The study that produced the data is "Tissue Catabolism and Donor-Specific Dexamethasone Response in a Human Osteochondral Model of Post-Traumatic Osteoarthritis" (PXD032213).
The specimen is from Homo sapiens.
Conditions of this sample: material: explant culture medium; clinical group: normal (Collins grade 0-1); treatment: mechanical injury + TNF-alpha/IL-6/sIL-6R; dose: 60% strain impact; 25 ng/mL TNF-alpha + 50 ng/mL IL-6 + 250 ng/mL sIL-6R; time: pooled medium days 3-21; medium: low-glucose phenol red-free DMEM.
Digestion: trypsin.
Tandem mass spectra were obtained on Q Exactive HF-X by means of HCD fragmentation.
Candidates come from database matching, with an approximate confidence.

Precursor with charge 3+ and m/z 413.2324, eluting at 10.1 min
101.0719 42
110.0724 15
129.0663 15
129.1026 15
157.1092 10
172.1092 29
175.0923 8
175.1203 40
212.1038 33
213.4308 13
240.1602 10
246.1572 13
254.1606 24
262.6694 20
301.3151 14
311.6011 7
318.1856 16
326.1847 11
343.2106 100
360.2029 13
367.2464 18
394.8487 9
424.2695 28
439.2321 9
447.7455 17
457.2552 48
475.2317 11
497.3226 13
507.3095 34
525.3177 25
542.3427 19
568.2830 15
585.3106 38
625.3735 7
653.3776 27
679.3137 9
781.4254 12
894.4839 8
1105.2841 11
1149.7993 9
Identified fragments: 175.1203 y(1) +R, 246.1572 y(2) +A, 343.2106 y(3) +P, 172.1092 y(3)++, 457.2552 y(4) +N, 585.3106 y(5) +Q, 254.1606 b(2) +RP, 367.2464 b(3) +L, 424.2695 b(4) +G, 525.3177 b(5) +T, 653.3776 b(6) +Q, 157.1092 y(1)-H2O, 326.1847 y(3)-NH3, 568.2830 y(5)-NH3, 507.3095 b(5)-H2O, 318.1856 b(6)-H2O++, 497.3226 a(5), 212.1038 int NP, 101.0719 Imm-Q
Peptide call: RPLGTQQNPAR (near certain)
Theoretical neutral mass: 1236.6687 Da
Error: +5.4 ppm
Bonds covered: 9 of 10
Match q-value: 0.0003
Protein: Collagen alpha-1(V) chain (COL5A1, P20908)
Residues: 1627-1637
Species: Homo sapiens
Observed mass: 1236.675 Da